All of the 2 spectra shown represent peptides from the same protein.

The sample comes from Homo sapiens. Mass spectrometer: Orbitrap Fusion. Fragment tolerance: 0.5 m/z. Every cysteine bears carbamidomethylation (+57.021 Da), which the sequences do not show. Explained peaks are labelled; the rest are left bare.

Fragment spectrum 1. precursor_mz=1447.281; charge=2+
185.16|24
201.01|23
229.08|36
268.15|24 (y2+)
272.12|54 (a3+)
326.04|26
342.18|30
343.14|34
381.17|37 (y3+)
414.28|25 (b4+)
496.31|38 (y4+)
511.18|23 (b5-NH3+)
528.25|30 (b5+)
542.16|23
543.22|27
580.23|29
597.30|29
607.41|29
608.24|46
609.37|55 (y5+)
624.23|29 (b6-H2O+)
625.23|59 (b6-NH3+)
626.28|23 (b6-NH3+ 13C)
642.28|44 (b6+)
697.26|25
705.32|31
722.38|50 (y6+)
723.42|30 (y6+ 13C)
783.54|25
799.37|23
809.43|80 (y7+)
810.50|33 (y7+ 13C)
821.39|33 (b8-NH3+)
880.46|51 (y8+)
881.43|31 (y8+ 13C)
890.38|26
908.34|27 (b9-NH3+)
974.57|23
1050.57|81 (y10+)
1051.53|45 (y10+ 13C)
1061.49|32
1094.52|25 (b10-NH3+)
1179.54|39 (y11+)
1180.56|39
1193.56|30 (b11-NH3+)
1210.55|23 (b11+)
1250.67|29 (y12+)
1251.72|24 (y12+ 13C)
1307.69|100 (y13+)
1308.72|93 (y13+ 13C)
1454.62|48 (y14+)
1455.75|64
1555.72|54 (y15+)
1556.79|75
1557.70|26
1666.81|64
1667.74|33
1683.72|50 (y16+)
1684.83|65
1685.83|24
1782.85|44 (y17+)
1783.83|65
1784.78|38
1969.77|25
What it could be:
1. VSLNNNPVSWVQTFGAEGLASLLDILK[Label:13C(6)15N(2)], 99%

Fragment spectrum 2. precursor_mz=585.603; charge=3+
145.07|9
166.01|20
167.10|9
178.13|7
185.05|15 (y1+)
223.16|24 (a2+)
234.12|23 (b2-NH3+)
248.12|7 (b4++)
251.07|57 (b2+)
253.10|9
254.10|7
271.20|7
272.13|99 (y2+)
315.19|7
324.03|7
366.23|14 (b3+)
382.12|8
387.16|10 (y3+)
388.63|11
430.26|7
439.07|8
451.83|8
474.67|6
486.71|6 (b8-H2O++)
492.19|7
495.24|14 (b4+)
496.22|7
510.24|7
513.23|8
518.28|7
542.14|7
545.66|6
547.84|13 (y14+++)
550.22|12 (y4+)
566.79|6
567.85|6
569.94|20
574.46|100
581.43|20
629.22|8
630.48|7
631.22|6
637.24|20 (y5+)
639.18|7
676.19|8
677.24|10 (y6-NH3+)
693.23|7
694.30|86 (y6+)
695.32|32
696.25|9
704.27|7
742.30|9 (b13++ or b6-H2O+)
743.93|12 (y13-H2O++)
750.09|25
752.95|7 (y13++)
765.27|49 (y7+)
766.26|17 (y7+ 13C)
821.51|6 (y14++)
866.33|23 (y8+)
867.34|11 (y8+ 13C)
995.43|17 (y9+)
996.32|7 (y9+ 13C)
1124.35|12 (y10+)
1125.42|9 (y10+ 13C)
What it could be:
1. LHDEK[Label:13C(6)15N(2)]EETAGSYDSR[Label:13C(6)15N(4)], 99%

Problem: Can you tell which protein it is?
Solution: Protein diaphanous homolog 1 (DIAPH1, O60610).

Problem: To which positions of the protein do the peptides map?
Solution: VSLNNNPVSWVQTFGAEGLASLLDILK (170-196), LHDEKEETAGSYDSR (198-212).

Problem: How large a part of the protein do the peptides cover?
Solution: Sequence coverage: 42/1272 residues, 3%.